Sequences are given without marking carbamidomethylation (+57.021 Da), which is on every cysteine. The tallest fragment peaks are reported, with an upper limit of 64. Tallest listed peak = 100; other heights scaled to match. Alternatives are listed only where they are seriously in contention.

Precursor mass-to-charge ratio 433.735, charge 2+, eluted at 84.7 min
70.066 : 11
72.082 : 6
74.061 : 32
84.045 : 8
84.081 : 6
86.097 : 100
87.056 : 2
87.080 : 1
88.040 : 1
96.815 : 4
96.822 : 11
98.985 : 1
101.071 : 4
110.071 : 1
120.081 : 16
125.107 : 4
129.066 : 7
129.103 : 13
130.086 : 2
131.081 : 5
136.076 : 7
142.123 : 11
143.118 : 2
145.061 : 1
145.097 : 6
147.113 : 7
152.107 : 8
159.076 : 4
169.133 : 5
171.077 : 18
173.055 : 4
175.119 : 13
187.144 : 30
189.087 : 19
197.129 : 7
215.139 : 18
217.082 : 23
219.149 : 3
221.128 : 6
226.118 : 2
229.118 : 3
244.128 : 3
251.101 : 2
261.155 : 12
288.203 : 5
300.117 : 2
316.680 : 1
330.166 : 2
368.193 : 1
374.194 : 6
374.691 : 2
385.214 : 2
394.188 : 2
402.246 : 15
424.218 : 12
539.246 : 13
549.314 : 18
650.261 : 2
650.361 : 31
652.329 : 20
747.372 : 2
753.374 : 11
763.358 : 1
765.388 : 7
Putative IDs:
* LTLDYNK - 0.99
Mods: none | Formula: C39H63N9O13 | Bond coverage: 6 of 6 | Precursor neutral mass: 865.455 Da | Cleavage: one end was not made by the enzyme
What each peak is:
70.066 : 11 "?"
72.082 : 6 "?"
74.061 : 32 "immonium T"
84.045 : 8 "?"
84.081 : 6 "immonium K-NH3"
86.097 : 100 "immonium L/I"
87.056 : 2 "immonium N"
87.080 : 1 "?"
88.040 : 1 "immonium D"
96.815 : 4 "?"
96.822 : 11 "?"
98.985 : 1 "?"
101.071 : 4 "?"
110.071 : 1 "?"
120.081 : 16 "?"
125.107 : 4 "?"
129.066 : 7 "?"
129.103 : 13 "y1-H2O"
130.086 : 2 "y1-NH3"
131.081 : 5 "?"
136.076 : 7 "immonium Y"
142.123 : 11 "?"
143.118 : 2 "?"
145.061 : 1 "?"
145.097 : 6 "?"
147.113 : 7 "y1"
152.107 : 8 "?"
159.076 : 4 "?"
169.133 : 5 "?"
171.077 : 18 "?"
173.055 : 4 "?"
175.119 : 13 "?"
187.144 : 30 "a2"
189.087 : 19 "?"
197.129 : 7 "b2-H2O"
215.139 : 18 "b2"
217.082 : 23 "?"
219.149 : 3 "?"
221.128 : 6 "?"
226.118 : 2 "?"
229.118 : 3 "internal LD"
244.128 : 3 "y2-NH3"
251.101 : 2 "?"
261.155 : 12 "y2"
288.203 : 5 "?"
300.117 : 2 "?"
316.680 : 1 "?"
330.166 : 2 "internal TLD"
368.193 : 1 "?"
374.194 : 6 "?"
374.691 : 2 "?"
385.214 : 2 "?"
394.188 : 2 "?"
402.246 : 15 "?"
424.218 : 12 "y3"
539.246 : 13 "y4"
549.314 : 18 "?"
650.261 : 2 "?"
650.361 : 31 "?"
652.329 : 20 "y5"
747.372 : 2 "?"
753.374 : 11 "y6"
763.358 : 1 "?"
765.388 : 7 "?"

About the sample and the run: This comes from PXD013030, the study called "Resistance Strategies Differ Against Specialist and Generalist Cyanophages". Experimental condition: organism: Synechococcus; treatment: uninfected. The peptides come from proteins digested with trypsin. MS2 spectra: HCD, acquired on Q Exactive.